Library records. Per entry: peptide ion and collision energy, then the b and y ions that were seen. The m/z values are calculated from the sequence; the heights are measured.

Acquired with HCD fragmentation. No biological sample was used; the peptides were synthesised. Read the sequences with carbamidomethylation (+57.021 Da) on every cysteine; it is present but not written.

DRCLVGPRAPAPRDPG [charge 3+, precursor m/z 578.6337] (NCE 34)
```text
173.0921|9545 (y(2)),
272.1353|1364 (b(2)),
288.1190|2272 (y(3)),
355.1850|1819 (y(7)^2),
432.1660|909 (b(3)),
477.7505|7275 (b(8)^2),
513.2691|2272 (b(9)^2),
517.2805|1819 (y(10)^2),
541.2729|4545 (y(5)),
545.2501|2272 (b(4)),
545.7913|8185 (y(11)^2),
595.3254|5910 (y(12)^2),
597.3140|7275 (b(11)^2),
612.3100|1819 (y(6)),
644.3185|4093 (b(5)),
645.8404|2728 (b(12)^2),
651.8675|4093 (y(13)^2),
701.3399|3183 (b(6)),
709.3628|10000 (y(7)),
723.8910|1364 (b(13)^2),
731.8828|8635 (y(14)^2),
780.3999|5000 (y(8)),
781.4044|1819 (b(14)^2)
```

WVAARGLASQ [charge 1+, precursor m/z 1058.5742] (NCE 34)
```text
147.0764|2600 (y(1)),
234.1084|1801 (y(2)),
286.1550|6802 (b(2)),
305.1456|700 (y(3)),
357.1921|8198 (b(3)),
428.2292|2400 (b(4)),
475.2511|500 (y(5)),
584.3303|10000 (b(5)),
631.3522|1600 (y(6)),
641.3518|2000 (b(6)),
702.3893|1600 (y(7)),
754.4359|1200 (b(7)),
773.4265|1400 (y(8)),
825.4730|1600 (b(8)),
872.4948|900 (y(9)),
912.5050|5000 (b(9))
```

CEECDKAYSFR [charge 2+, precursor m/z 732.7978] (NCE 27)
```text
175.1190|2800 (y(1)),
290.0805|7002 (b(2)),
322.1874|1000 (y(2)),
409.2194|5698 (y(3)),
419.1231|5000 (b(3)),
523.7398|1000 (y(8)^2),
572.2827|5898 (y(4)),
579.1537|1000 (b(4)),
588.2611|10000 (y(9)^2),
643.3198|8999 (y(5)),
652.7824|2700 (y(10)^2),
694.1807|3101 (b(5)),
771.4148|6699 (y(6)),
822.2757|1100 (b(6)),
886.4418|4900 (y(7)),
893.3128|1100 (b(7)),
1046.4724|7500 (y(8)),
1056.3761|2900 (b(8)),
1175.5150|8799 (y(9))
```

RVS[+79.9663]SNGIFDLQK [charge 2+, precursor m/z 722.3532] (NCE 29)
```text
147.1128|6099 (y(1)),
256.1768|2100 (b(2)),
275.1714|4500 (y(2)),
388.2554|7998 (y(3)),
423.1752|700 (b(3)),
471.2157|400 (b(8)^2),
503.2824|2700 (y(4)),
528.7291|600 (b(9)^2),
585.2712|400 (b(10)^2),
624.2501|1200 (b(5)),
650.3508|3101 (y(5)),
681.2716|1500 (b(6)),
794.3557|5498 (b(7)),
820.4564|900 (y(7)),
934.4993|500 (y(8)),
941.4241|2700 (b(8)),
1021.5313|2800 (y(9)),
1056.4510|10000 (b(9)),
1169.5350|4199 (b(10)),
1188.5297|600 (y(10)),
1297.5936|3000 (b(11))
```

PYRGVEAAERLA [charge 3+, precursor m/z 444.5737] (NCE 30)
```text
203.1390|100 (y(2)),
237.6266|500 (b(4)^2),
261.1234|300 (b(2)),
280.1635|400 (y(5)^2),
287.1608|1300 (b(5)^2),
315.6821|200 (y(6)^2),
351.6821|3101 (b(6)^2),
359.2401|1200 (y(3)),
387.2007|1700 (b(7)^2),
417.2245|200 (b(3)),
422.7192|100 (b(8)^2),
474.2459|500 (b(4)),
488.2827|3701 (y(4)),
536.2989|1300 (y(10)^2),
559.3198|5498 (y(5)),
565.2911|300 (b(10)^2),
573.3143|2100 (b(5)),
617.8306|10000 (y(11)^2),
630.3569|4900 (y(6)),
702.3569|2200 (b(6)),
759.3995|1300 (y(7)),
773.3940|800 (b(7)),
844.4312|200 (b(8)),
915.4894|200 (y(9))
```